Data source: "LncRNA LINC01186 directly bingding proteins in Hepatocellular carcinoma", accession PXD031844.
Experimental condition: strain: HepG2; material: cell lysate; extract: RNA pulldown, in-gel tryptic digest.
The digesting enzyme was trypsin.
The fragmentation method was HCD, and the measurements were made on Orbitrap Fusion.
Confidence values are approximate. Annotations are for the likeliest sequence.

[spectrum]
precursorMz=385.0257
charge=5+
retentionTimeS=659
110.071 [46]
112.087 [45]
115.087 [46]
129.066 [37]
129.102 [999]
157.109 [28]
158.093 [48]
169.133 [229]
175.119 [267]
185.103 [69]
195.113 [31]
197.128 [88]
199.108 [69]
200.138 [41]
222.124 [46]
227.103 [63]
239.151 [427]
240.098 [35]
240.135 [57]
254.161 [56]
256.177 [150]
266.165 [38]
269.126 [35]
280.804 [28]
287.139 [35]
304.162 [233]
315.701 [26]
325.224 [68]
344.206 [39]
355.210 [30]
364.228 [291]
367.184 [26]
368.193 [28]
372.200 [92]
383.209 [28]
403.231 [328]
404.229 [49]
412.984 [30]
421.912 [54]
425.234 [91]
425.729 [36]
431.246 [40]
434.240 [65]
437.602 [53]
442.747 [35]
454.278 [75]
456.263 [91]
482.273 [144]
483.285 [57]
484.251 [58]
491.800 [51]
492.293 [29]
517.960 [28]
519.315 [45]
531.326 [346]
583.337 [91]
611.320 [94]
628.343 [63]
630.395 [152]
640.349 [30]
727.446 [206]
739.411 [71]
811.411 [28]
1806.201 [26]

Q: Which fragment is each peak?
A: 175.12 is y1 +R; 304.16 is y2 +E; 403.23 is y3 +V; 531.33 is y4 +K; 266.17 is y4^2+; 630.40 is y5 +V; 315.70 is y5^2+; 727.45 is y6 +P; 364.23 is y6^2+; 437.60 is y11^3+; 256.18 is b2 +VR; 482.27 is b4 +PE; 611.32 is b5 +E; 739.41 is b6 +K; 434.24 is b7^2+ +Q; 431.25 is b11^3+; 157.11 is y1-18; 158.09 is y1-17; 287.14 is y2-17; 519.32 is y9-17^2+; 583.34 is y10-17^2+; 239.15 is b2-17; 425.23 is b7-18^2+; 425.73 is b7-17^2+; 454.28 is a4; 169.13 is internal PV-28; 197.13 is internal PV; 199.11 is internal PE-28; 200.14 is internal AK; 227.10 is internal PE; 254.16 is internal RP; 325.22 is internal KPV; 112.09 is imm. R-17

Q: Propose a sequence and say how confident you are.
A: VRPEEKQQAKPVKVER, 99%

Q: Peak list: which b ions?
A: b2, b4, b5, b6, b7 and b11.